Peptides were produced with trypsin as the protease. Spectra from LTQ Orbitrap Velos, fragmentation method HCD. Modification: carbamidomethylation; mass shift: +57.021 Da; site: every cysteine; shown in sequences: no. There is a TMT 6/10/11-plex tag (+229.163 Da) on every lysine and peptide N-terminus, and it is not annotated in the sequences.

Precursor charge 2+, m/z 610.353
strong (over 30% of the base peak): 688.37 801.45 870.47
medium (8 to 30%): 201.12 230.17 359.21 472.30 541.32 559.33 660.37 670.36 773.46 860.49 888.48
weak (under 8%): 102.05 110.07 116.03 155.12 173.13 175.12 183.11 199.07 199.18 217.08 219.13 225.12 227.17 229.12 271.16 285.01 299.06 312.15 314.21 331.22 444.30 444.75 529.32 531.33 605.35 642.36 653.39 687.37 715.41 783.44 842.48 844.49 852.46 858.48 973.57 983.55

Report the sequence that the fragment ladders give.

Since the precursor at m/z 610.353 has charge 2+, its neutral mass is 1218.691 Da.

b ladder, read from the N-terminal end, beginning with a proton (1.007):
b1 359.21: +358.20 = E with the terminal +229.16
b2 472.30: +113.09 = L/I
b3 559.33: +87.03 = S
b4 688.37: +129.04 = E
b5 801.45: +113.08 = L/I
b6 888.48: +87.03 = S
Last b ion to whole peptide (MH+, less water): 313.21 = an unassigned stretch

Sequence with mass gaps: ELSELS(313.21 Da). Mass does not tell L from I, so L stands for either.

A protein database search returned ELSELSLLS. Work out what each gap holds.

LLS weighs 313.200, for the gap of 313.21.
Its calculated mass is 1218.691 Da, and the precursor gives 1218.691.

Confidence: 0.99
Fragment annotation: imm E 102.05 | SE-H2O internal 199.07 | LL-CO internal 199.18 | y2-H2O 201.12 | SE internal 217.08 | y2 219.13 | LL internal 227.17 | whole tag 230.17 | y3-H2O 314.21 | a1 331.22 | b1 359.21 | a2 444.30 | b2 472.30 | a3 531.33 | b3-H2O 541.32 | b3 559.33 | a4 660.37 | b4-H2O 670.36 | b4 688.37 | a5 773.46 | b5-H2O 783.44 | b5 801.45 | a6 860.49 | b6-H2O 870.47 | b6 888.48 | b7-H2O 983.55